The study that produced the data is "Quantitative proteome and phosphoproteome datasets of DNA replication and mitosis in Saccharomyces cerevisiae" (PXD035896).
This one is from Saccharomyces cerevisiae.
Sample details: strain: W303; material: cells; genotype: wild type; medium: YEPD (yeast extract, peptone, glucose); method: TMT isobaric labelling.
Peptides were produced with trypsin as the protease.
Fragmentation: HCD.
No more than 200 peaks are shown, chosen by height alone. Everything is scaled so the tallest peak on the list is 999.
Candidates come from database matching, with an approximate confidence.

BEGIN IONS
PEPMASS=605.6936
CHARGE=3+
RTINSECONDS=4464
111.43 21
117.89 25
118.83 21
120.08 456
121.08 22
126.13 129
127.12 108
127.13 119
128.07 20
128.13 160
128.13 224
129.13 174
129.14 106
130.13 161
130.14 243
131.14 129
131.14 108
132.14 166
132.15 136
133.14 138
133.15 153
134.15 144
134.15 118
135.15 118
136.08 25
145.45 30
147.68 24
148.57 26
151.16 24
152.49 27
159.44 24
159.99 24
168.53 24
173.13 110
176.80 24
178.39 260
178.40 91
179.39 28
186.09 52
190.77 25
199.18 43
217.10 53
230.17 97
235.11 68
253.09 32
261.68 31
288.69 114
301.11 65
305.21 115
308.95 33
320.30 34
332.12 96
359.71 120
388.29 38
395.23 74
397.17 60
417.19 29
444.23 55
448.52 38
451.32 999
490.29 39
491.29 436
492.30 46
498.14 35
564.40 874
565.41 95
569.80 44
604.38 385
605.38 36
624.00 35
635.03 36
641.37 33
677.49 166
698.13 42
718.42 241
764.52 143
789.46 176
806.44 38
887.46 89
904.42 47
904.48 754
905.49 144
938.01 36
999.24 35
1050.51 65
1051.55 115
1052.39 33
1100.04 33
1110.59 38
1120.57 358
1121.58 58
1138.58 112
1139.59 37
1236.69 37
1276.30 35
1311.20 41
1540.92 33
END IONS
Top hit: [+304.2071]-WINADFSLLK[+304.2071]
ID confidence: confident, 99%
Error: +0.1 ppm
Intensity explained: 74%
Source protein: Arginine--tRNA ligase, cytoplasmic (YDR341C, Q05506)
Location: 511-520
Measured neutral mass: 1814.059 Da
Stretches of unproven order: I2-N3
Fragment annotation: immonium F = 120.08; immonium F isotope = 121.08; reporter ion = 126.13; reporter ion = 127.12; reporter ion = 127.13; reporter ion = 128.13; reporter ion = 128.13; reporter ion = 129.13; reporter ion = 129.14; reporter ion = 130.13; reporter ion = 130.14; reporter ion = 131.14; reporter ion = 131.14; reporter ion = 132.14; reporter ion = 132.15; reporter ion = 133.14; reporter ion = 133.15; reporter ion = 134.15; reporter ion = 134.15; reporter ion = 135.15; int NA = 186.09; int FS-H2O = 217.10; int FS = 235.11; int NAD = 301.11; intact tag = 305.21; y1 = 451.32; b1 = 491.29; b1 isotope = 492.30; y2 = 564.40; y2 isotope = 565.41; y3 = 677.49; b3 = 718.42; y4 = 764.52; b4 = 789.46; b5-NH3 = 887.46; b5 = 904.48; b5 isotope = 905.49; b6 = 1051.55; a7 = 1110.59; b7-H2O = 1120.57; b7-H2O isotope = 1121.58; b7 = 1138.58; b7 isotope = 1139.59